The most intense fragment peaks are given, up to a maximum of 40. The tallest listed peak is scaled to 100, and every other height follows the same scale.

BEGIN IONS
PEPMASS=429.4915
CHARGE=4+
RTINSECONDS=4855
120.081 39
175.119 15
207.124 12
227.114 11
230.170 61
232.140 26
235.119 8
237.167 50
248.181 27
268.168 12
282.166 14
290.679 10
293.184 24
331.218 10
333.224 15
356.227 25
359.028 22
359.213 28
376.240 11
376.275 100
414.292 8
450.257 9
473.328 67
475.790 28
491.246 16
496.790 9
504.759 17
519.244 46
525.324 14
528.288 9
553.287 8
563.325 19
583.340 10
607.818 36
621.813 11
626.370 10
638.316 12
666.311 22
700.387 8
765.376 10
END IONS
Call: [TMT6plex]-EC[Carbamidomethyl]FVSRPHPK[TMT6plex] (99%)
Mods: a TMT 6/10/11-plex tag on the N-terminus, carbamidomethylation on C2 and a TMT 6/10/11-plex tag on K10
Elemental formula: C71[13C]8H125N19[15N]2O19S
Calculated mass: 1713.9390 Da
Error: -1.2 ppm
Explained intensity: 63%
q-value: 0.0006
Protein: Antiviral innate immune response receptor RIG-I (RIGI, O95786)
Species: Homo sapiens
What each peak is: 120.081 is immonium F, 207.124 is int. PH-28, 230.170 is intact tag, 235.119 is int. PH, 237.167 is y2^2+, 331.218 is a1, 359.213 is b1, 376.275 is y1, 473.328 is y2, 475.790 is y6^2+, 491.246 is a2, 504.759 is b6^2+, 519.244 is b2, 525.324 is y7^2+, 553.287 is b7^2+, 621.813 is b8^2+, 638.316 is a3, 666.311 is b3, 765.376 is b4

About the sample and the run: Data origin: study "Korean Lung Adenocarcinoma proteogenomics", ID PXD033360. Species: Homo sapiens. The sample: material: lung tissue; clinical group: never-smoker lung adenocarcinoma without EGFR or ALK alteration; extract: tryptic peptides, high-pH reversed-phase fraction, global proteome; fraction: 3. Proteolytic enzyme: trypsin. Acquisition: HCD on Q Exactive.